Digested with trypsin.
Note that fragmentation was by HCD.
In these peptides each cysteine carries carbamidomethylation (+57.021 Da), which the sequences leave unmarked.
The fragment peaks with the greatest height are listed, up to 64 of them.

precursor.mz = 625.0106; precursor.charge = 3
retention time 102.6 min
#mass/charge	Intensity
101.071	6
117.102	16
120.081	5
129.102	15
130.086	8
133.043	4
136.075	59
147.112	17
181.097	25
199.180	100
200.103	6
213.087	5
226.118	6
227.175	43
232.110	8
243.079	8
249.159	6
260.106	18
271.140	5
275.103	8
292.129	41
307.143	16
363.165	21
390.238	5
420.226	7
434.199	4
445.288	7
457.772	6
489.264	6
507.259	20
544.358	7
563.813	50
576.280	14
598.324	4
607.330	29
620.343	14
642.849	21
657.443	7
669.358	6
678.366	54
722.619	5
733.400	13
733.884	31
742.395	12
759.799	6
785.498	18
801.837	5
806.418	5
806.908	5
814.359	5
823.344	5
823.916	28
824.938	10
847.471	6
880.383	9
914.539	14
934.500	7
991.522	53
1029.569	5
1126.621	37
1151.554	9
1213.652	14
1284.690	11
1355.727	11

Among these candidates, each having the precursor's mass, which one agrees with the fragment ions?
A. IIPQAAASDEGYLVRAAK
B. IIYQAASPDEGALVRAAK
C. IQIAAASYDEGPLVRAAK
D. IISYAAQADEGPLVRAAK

B, that is, IIYQAASPDEGALVRAAK.

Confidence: 99%
Identified fragments: 147.11 (y1); 445.29 (y4); 544.36 (y5); 657.44 (y6); 785.50 (y8); 914.54 (y9); 457.77 (y9^2+); 1029.57 (y10); 1126.62 (y11); 563.81 (y11^2+); 1213.65 (y12); 607.33 (y12^2+); 1284.69 (y13); 642.85 (y13^2+); 1355.73 (y14); 678.37 (y14^2+); 742.40 (y15^2+); 227.18 (b2); 390.24 (b3); 129.10 (y1-H2O); 130.09 (y1-NH3); 598.32 (y12-H2O^2+); 669.36 (y14-H2O^2+); 733.88 (y15-NH3^2+); 199.18 (a2); 200.10 (int. QA); 213.09 (int. PD); 271.14 (int. QAA); 292.13 (int. YQ); 363.17 (int. YQA); 101.07 (imm(Q)); 136.08 (imm(Y))
Probable second peptide in the scan: VCGSNLLSICK (2+), giving 260.11 (b2); 307.14 (y2); 420.23 (y3); 507.26 (y4); 620.34 (y5); 847.47 (y7); 934.50 (y8); 991.52 (y9); 1151.55 (y10)